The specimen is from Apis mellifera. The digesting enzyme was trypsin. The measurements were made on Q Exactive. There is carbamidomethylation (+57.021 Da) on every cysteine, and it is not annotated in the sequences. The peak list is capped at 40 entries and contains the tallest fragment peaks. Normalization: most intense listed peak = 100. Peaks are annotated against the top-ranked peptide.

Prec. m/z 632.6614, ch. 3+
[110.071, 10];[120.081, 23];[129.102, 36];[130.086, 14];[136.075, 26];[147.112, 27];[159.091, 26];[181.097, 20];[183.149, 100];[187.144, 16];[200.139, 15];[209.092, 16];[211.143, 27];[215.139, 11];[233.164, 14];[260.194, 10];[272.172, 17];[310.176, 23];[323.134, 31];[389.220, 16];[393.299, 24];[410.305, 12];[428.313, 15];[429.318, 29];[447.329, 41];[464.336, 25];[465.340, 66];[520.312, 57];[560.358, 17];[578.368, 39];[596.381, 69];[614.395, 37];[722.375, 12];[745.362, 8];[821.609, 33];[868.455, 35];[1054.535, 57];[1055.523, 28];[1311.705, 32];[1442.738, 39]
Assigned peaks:
y(1) +K: 147.112
y(2) +L: 260.194
y(11): 1311.705
b(13)²⁺: 745.362
y(1)-H2O: 129.102
y(1)-NH3: 130.086
immonium H: 110.071
immonium F: 120.081
Sequence: [-17.0265]-QVNLM[+15.9949]NGEHLKPEFLK
Conf.: strong
Modifications: cyclisation to pyroglutamate on the N-terminus and oxidation on M5
Elemental formula: C85H134N22O25S
Monoisotopic mass: 1894.9611 Da
Mass error: +0.7 ppm
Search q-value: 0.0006
Protein: Glutathione S-transferase D1 isoform X1 (409490, A0A7M7GUY7)
Protein's organism: Apis mellifera
Neutral mass: 1894.962 Da